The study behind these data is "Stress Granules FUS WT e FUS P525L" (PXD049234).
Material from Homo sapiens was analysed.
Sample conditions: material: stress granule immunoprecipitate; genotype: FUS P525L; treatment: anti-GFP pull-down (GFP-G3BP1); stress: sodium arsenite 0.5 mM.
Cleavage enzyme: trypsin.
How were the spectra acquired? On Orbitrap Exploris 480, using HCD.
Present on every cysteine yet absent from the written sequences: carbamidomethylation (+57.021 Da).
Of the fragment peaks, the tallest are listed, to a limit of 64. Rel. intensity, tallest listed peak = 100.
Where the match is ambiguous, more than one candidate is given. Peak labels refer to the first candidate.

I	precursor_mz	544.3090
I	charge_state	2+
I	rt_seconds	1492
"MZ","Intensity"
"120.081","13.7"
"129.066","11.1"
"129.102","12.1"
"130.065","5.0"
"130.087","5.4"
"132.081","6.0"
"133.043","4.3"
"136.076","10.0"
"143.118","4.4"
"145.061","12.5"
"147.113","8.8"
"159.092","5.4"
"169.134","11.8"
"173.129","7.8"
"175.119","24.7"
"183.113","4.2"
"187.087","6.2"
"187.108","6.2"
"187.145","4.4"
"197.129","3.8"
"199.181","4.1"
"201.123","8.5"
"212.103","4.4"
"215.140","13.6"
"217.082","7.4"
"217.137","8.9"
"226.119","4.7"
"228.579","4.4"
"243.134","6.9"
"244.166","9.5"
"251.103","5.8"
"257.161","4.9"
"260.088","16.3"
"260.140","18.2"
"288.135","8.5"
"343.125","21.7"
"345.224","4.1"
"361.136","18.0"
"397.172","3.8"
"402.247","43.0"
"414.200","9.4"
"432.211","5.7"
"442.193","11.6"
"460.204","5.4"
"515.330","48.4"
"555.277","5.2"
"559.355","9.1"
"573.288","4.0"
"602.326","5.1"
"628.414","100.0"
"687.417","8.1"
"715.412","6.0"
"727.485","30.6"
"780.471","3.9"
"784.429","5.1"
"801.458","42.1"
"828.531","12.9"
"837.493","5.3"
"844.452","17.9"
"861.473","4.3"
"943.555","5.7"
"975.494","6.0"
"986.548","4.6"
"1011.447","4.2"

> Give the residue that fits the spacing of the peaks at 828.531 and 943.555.
The step is 115.024; aspartate (D) has residue mass 115.027 and matches it.

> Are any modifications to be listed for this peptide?
No, there is none to report.

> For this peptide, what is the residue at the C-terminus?
Arginine (R).

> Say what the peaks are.
175.12: y1 +R
345.22: y3 +AV
402.25: y4 +G
515.33: y5 +I
628.41: y6 +L
727.49: y7 +V
828.53: y8 +T
943.56: y9 +D
145.06: b2 +SG
260.09: b3 +D
361.14: b4 +T
460.20: b5 +V
573.29: b6 +L
257.16: y2-NH3
343.13: b4-H2O
442.19: b5-H2O
555.28: b6-H2O
432.21: a5
129.07: internal-GA
173.13: internal-TV-CO
183.11: internal-TV-H2O
201.12: internal-TV
217.08: internal-DT

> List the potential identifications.
SGDTVLIGAVR, almost certain

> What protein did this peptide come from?
Kinase D-interacting substrate of 220 kDa (KIDINS220, Q9ULH0), residues 268 to 278.

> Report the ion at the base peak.
Peak m/z 628.414 -> y6: the last 6 residues (LIGAVR), charge 1+.

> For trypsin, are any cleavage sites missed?
Missed sites: 0.